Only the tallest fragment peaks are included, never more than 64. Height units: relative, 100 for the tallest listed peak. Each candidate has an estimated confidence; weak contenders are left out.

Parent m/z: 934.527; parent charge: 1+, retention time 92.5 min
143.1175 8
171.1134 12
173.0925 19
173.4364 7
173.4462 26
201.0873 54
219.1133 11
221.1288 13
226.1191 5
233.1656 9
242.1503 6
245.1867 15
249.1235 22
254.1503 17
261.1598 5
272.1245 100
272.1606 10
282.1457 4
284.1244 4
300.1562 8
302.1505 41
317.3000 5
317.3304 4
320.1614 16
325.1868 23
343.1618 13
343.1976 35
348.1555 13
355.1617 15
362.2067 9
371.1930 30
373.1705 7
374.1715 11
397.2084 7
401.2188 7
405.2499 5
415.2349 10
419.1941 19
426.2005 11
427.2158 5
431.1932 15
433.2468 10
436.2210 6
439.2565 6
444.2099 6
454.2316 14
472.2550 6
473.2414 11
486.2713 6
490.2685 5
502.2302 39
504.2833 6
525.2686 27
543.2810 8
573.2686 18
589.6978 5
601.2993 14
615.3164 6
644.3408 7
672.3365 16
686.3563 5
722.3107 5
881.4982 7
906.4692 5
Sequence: TLGAEAFLL (prob. 65%) / AEAVATFLI (prob. 25%)
More than one peptide fits the precursor and some of the fragments.
Marked peaks (best match):
- 343.1976: b4
- 525.2686: b6-H2O
- 325.1868: b4-H2O
- 672.3365: b7-H2O
- 245.1867: y2
- 454.2316: b5-H2O
- 272.1606: b3
- 543.2810: b6

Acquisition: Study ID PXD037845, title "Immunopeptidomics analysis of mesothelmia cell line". The sample originates from Homo sapiens. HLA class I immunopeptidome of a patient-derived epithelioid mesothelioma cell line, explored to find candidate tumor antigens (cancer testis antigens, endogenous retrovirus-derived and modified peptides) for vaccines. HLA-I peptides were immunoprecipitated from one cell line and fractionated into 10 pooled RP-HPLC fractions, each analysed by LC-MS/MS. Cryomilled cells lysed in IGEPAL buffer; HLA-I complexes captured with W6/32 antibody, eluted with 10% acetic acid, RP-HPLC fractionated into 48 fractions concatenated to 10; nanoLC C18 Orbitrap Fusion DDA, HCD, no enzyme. No digest: the peptides were measured without adding a protease. Instrument of acquisition: Orbitrap Fusion.